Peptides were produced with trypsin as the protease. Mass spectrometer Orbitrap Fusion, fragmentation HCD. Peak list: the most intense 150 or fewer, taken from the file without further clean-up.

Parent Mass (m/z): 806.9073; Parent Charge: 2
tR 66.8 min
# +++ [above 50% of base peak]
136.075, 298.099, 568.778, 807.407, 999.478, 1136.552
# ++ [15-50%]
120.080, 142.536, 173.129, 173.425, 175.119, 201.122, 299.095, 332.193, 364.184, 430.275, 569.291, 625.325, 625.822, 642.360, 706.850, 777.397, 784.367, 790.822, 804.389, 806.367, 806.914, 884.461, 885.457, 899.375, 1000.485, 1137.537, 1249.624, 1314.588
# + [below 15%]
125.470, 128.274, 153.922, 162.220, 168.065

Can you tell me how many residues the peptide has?
Residue count: 14.

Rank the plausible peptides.
1. SIYLHDQNPDAALR: very strong

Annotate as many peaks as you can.
136.075  immonium Y
173.129  a2
175.119  y1
201.122  b2
364.184  b3
430.275  y4
568.778  y10 2+
625.325  y11 2+
625.822  y11 2+ 13C
642.360  y6
706.850  y12 2+
884.461  y8
885.457  y8 13C
999.478  y9
1000.485  y9 13C
1136.552  y10
1249.624  y11

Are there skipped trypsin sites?
None.

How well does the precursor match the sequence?
We calculate m/z 806.9075, so the error is -0.3 ppm.

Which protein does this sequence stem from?
Coatomer subunit epsilon (COPE, O14579), residues 125 to 138.

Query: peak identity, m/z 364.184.
At m/z 364.184: b3, corresponding to the first 3 residues (SIY), charge 1+.